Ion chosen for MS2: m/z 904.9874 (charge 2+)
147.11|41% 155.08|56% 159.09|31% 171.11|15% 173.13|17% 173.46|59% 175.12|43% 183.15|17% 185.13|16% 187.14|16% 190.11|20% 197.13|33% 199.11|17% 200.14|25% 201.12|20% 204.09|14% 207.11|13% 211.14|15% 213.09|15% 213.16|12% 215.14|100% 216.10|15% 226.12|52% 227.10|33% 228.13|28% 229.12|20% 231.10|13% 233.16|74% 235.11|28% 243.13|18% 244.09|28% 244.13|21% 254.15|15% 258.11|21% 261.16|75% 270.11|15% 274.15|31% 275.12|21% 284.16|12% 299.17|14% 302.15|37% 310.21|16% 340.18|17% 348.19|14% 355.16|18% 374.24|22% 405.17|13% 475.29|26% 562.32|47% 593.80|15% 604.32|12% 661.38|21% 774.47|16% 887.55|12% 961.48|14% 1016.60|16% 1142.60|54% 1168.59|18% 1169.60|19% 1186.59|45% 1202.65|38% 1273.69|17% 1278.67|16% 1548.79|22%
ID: IFSSTAGEEILVSTINK
ID confidence: 0.99
Could also be: none in contention
Elemental formula: C80H133N19O28; Theoretical neutral mass: 1807.9567 Da; Precursor error: +1.9 ppm; Cleavages seen: 13 of 16; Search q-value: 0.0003; Measured neutral mass: 1807.960 Da; Residues the ladder does not order: I1-F2, S4-T5, G7-E8
Annotation: y_1+ = 147.11; a_2+ = 233.16; y_2-NH3+ = 244.13; internal AGE = 258.11; b_2+ = 261.16; b_3+ = 348.19; y_3+ = 374.24; y_4+ = 475.29; y_5+ = 562.32; y_6+ = 661.38; y_7+ = 774.47; y_8+ = 887.55; y_9+ = 1016.60; y_11+ = 1202.65; y_12+ = 1273.69; b_15+ = 1548.79

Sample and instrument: The sample: organism: mouse gut microbiome with Escherichia coli spike-in; material: feces peptides spiked with E. coli peptides; treatment: 13C-labeled E. coli peptide spike-in; dose: 50 atom% 13C. Proteins were proteolysed with trypsin. Spectra were acquired by HCD fragmentation; the instrument was Orbitrap Fusion.